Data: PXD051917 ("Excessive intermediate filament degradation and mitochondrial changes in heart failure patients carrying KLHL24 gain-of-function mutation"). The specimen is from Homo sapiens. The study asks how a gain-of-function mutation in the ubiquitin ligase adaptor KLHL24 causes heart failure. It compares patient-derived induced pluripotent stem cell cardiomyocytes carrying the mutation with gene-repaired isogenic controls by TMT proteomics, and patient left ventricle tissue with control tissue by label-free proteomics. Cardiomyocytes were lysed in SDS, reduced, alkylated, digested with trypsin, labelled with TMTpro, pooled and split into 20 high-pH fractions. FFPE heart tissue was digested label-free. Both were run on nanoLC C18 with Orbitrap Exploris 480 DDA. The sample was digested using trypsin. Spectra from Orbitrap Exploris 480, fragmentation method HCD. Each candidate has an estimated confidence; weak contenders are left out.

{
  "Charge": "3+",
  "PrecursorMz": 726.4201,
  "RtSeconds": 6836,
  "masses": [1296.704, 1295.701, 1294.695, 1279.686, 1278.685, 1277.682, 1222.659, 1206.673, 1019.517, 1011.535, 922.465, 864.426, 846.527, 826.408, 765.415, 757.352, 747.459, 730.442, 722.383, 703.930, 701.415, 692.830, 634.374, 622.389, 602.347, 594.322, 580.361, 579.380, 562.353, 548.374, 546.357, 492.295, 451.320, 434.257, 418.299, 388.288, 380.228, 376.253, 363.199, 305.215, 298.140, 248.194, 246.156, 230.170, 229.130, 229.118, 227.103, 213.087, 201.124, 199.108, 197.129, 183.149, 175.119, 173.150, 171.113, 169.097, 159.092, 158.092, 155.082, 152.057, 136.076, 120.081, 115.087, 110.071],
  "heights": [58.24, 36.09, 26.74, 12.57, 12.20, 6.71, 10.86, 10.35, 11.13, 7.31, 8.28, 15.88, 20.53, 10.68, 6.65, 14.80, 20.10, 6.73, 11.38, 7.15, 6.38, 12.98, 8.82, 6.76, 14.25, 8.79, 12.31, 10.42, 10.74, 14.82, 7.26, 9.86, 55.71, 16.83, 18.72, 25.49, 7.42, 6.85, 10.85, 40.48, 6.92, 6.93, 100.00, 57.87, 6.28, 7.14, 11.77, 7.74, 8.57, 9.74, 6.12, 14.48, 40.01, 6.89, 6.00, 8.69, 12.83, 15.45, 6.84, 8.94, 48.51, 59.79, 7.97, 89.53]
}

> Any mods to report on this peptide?
Yes - a TMTpro tag on the N-terminus and a TMTpro tag on K13.

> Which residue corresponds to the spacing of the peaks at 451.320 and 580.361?
Gap of 129.041 observed, consistent with residue mass 129.043 for glutamate (E).

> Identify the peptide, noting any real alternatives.
[TMTpro]-EVTLVHVTDWIEK[TMTpro]
Confidence: 0.99
Runners-up: none in contention

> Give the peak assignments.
{"110.071": "H immonium", "451.320": "y(1)", "305.215": "cleaved tag", "846.527": "b(5)", "747.459": "b(4)", "434.257": "b(1)", "159.092": "W immonium", "580.361": "y(2)", "562.353": "y(2)-H2O", "492.295": "b(6)++", "634.374": "b(3)"}

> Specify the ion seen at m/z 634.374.
You are looking at b(3) at m/z 634.374, which corresponds to the first 3 residues (EVT), charge 1+.

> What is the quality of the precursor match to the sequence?
Taking 726.4202 as the calculated m/z, the error equals -0.2 ppm.